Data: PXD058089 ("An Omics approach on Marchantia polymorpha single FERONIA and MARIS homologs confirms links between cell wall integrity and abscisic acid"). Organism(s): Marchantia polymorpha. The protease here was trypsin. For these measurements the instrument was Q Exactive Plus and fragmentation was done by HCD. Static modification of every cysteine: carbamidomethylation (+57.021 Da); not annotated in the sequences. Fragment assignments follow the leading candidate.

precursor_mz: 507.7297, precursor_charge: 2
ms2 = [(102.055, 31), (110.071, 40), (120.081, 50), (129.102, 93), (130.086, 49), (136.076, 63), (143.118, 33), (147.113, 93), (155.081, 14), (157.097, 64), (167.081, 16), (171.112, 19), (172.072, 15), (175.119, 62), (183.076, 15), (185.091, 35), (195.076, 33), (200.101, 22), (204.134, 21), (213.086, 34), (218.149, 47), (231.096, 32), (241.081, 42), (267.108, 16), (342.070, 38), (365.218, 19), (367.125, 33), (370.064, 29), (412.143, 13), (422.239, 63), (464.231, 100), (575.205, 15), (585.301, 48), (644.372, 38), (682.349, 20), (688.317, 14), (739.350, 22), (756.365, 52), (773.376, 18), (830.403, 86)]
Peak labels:
m/z 102.06: a1
m/z 120.08: Imm-F
m/z 129.10: y1-H2O
m/z 130.09: y1-NH3
m/z 136.08: Imm-Y
m/z 147.11: y1
m/z 172.07: internal GN
m/z 218.15: y2
m/z 231.10: a2
m/z 241.08: b2-H2O
m/z 365.22: y3
m/z 412.14: b4-H2O
m/z 422.24: y4
m/z 575.21: b5-H2O
m/z 585.30: y5
m/z 756.37: y7
Best match: EEGNYGFAK (confidence 0.99)
Chemical formula: C45H63N11O16
Theoretical neutral mass: 1013.4454 Da
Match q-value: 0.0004
Protein match: Uncharacterized protein (AXG93_3096s1080, A0A176W725)
Residues: 48-56
Organism: Marchantia polymorpha
Order not shown by the fragments: G3-N4